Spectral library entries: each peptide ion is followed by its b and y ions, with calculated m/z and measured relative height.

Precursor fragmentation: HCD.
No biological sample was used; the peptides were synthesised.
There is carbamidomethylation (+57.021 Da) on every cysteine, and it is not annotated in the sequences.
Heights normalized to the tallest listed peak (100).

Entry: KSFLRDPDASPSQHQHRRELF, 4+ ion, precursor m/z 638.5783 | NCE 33
166.086	3	y(1)
216.134	1	b(2)
374.211	7	b(6)++
446.566	1	y(10)+++
478.916	3	y(11)+++
480.251	3	b(8)++
493.270	1	y(7)++
507.927	1	y(12)+++
515.769	1	b(9)++
559.285	1	b(10)++
561.799	1	y(8)++
564.314	1	y(4)
602.299	4	y(15)+++
625.829	1	y(9)++
669.345	3	y(10)++
692.675	2	y(17)+++
717.871	19	y(11)++
730.370	9	y(18)+++
747.415	4	b(6)
761.387	6	y(12)++
779.393	30	y(19)+++
796.906	22	y(13)++
808.404	100	y(20)+++
854.419	4	y(14)++
902.945	18	y(15)++
960.459	2	y(16)++

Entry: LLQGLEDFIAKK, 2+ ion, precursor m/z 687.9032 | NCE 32
147.113	16	y(1)
227.175	37	b(2)
275.208	19	y(2)
346.245	30	y(3)
355.234	13	b(3)
412.255	11	b(4)
425.737	2	y(7)++
459.329	12	y(4)
482.279	2	y(8)++
510.790	4	y(9)++
525.340	2	b(5)
574.819	27	y(10)++
606.397	27	y(5)
631.361	21	y(11)++
654.382	1	b(6)
721.424	22	y(6)
769.409	2	b(7)
850.467	34	y(7)
916.477	3	b(8)
963.551	16	y(8)
1020.572	100	y(9)
1029.562	1	b(9)
1100.599	1	b(10)
1148.631	35	y(10)
1261.715	4	y(11)

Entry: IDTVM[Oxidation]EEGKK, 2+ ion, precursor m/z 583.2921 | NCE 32
147.113	67	y(1)
229.118	79	b(2)
275.208	8	y(2)
330.166	41	b(3)
332.229	14	y(3)
461.272	29	y(4)
469.237	70	y(8)++
526.750	60	y(9)++
576.270	39	b(5)
590.314	23	y(5)
737.350	100	y(6)
836.418	43	y(7)
937.466	79	y(8)
1052.493	93	y(9)

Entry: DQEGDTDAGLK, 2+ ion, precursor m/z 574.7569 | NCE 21
147.113	21	y(1)
244.093	100	b(2)
317.218	9	y(3)
373.135	30	b(3)
388.255	11	y(4)
517.243	7	y(10)++
604.330	11	y(6)
719.357	8	y(7)
776.378	85	y(8)
905.421	86	y(9)

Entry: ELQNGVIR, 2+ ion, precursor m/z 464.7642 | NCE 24
175.119	39	y(1)
243.134	12	b(2)
288.203	54	y(2)
343.701	20	y(6)++
371.193	5	b(3)
387.271	11	y(3)
400.243	7	y(7)++
444.293	54	y(4)
558.336	100	y(5)
686.394	69	y(6)

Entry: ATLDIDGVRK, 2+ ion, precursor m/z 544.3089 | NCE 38
147.113	15	y(1)
173.092	32	b(2)
303.214	4	y(2)
344.211	7	y(6)++
401.203	9	b(4)
401.725	6	y(7)++
402.282	3	y(3)
458.267	8	y(8)++
459.304	81	y(4)
574.331	53	y(5)
687.415	54	y(6)
785.404	7	b(8)
802.442	100	y(7)
915.526	42	y(8)
1016.573	4	y(9)